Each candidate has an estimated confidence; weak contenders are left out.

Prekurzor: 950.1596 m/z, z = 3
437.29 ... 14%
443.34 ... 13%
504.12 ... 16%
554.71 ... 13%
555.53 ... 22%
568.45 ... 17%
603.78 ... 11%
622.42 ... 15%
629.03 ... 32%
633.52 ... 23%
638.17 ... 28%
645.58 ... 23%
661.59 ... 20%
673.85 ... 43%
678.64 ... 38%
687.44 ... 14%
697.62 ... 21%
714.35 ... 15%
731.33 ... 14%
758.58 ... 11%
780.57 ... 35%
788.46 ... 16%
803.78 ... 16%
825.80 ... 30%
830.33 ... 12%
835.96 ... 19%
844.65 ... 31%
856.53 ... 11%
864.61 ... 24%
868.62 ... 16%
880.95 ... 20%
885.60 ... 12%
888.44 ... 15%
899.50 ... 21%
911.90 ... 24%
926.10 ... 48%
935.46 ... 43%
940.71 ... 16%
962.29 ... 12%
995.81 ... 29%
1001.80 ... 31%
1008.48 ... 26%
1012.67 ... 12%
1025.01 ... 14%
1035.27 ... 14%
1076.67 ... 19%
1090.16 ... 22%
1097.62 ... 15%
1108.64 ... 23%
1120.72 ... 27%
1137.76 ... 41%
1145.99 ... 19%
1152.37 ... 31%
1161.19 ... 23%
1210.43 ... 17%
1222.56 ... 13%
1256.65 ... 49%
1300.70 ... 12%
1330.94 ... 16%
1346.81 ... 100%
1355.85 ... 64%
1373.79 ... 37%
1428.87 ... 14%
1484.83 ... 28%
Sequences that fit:
#1 DLIGMSNSELLTVEPLDLQFPFELK, about even
#2 DLIGMSNSELITVEPLDLQFPFELK, about even
Mass alone cannot separate the I and L versions.
Precursor neutral mass: 2847.457 Da
Fragment annotation (first sequence):
| m/z | ion |
|---|---|
| 629.03 | b12-H2O++ |
| 633.52 | y5 |
| 638.17 | b12++ |
| 678.64 | b13-H2O++ |
| 687.44 | b13++ |
| 714.35 | b7-NH3 |
| 731.33 | b7 |
| 780.57 | y6 |
| 962.29 | b18-H2O++ |
| 1035.27 | b19++ |
| 1108.64 | b20++ |
| 1346.81 | y11 |
| 1373.79 | b13 |
| 1484.83 | b14-H2O |

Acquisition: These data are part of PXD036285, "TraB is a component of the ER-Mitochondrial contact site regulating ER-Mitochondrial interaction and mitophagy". The sample originates from Arabidopsis thaliana. The protease here was trypsin. Source instrument: LTQ Orbitrap Velos. Fragment m/z values are accurate only to about 0.5.